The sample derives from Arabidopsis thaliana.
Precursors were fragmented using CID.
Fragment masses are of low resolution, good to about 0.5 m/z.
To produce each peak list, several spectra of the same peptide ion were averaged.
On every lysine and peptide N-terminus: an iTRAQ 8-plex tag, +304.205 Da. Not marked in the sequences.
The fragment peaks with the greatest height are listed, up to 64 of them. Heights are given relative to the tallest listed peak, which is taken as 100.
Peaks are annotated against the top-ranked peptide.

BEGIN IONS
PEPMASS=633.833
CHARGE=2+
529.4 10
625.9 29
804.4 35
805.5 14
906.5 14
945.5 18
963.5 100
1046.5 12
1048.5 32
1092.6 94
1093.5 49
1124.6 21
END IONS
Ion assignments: 804.4 y7; 1092.6 b8; 805.5 y7 13C; 1093.5 b8 13C
Rank 1: GTGETINDR (confidence 90%)
Modifications: only the fixed ones
Bonds covered: 2 of 8